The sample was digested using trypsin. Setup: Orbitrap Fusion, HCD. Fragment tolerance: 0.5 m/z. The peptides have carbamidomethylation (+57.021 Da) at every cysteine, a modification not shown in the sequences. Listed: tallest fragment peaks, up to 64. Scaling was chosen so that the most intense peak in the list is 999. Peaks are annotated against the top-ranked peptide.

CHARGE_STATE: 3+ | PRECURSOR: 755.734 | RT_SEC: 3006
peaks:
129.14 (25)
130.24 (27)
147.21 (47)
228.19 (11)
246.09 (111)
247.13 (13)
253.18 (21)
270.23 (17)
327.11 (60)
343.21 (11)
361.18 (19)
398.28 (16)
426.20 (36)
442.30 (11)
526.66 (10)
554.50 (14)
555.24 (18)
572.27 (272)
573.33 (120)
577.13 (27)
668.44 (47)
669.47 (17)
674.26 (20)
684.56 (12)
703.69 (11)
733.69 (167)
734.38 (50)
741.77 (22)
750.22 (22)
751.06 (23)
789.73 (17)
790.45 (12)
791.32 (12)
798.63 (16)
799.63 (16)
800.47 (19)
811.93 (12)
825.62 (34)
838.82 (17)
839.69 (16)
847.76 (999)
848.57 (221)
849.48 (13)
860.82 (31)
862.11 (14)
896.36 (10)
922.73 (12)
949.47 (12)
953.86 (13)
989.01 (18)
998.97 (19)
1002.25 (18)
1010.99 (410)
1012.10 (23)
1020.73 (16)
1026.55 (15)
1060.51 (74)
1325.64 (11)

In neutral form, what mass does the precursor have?
Neutral mass: 2264.180 Da; formula: (m/z − 1.00728) × 3.

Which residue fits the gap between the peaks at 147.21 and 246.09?
The spacing of 98.88 matches valine (V), whose residue mass is 99.07.

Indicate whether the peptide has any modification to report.
Modifications to report: none.

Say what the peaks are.
147.21 y1+, 246.09 y2+, 572.27 y5+, 668.44 b6+, 577.13 b10++, 733.69 b13++, 847.76 b15++, 1010.99 b18++, 1060.51 b19++, 129.14 y1-H2O+, 130.24 y1-NH3+, 253.18 b2-NH3+, 573.33 y5+ M+1, 669.47 b6+ M+1

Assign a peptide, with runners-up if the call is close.
LRVPSDRLNTPTDLDPNDVK
Confidence: confident, 99%

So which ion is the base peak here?
The annotation at m/z 847.76 is b15++, which stands for the first 15 residues (LRVPSDRLNTPTDLD), charge 2+.

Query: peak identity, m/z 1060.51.
m/z 1060.51, ion b19++, the first 19 residues (LRVPSDRLNTPTDLDPNDV), charge 2+.